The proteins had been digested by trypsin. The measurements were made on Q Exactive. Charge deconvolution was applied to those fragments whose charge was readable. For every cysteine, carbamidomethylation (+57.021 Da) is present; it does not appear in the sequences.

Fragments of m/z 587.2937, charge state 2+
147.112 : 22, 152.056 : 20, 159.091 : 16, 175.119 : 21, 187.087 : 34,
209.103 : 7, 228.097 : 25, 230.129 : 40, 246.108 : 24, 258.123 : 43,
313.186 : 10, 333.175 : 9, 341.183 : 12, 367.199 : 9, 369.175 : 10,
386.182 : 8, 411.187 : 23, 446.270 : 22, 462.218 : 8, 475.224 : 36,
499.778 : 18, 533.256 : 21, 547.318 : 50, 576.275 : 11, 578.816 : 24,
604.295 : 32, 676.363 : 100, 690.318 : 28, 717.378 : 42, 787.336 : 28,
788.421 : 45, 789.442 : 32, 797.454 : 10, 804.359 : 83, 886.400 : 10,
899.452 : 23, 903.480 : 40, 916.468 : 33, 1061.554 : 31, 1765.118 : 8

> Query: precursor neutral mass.
1172.573 Da [(m/z − 1.00728) × 2].

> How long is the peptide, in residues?
It contains 11 residues.

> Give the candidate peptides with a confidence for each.
AWQAIAAEADK 90%

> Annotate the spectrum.
y1 147.112
y3 333.175
y4 462.218
y5 533.256
y6 604.295
y7 717.378
y8 788.421
y9 916.468
b2 258.123
b3 386.182
y9-NH3 899.452
a2 230.129
internal QAI 313.186
immonium W 159.091

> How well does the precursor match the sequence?
Calculated m/z 587.2986 implies an error of -8.3 ppm.

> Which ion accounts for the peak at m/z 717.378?
What appears at m/z 717.378 is y7, namely the last 7 residues (IAAEADK), charge 1+.

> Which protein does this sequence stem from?
Uncharacterized protein C16C10.8 (C16C10.8, Q09464), residues 131 to 141.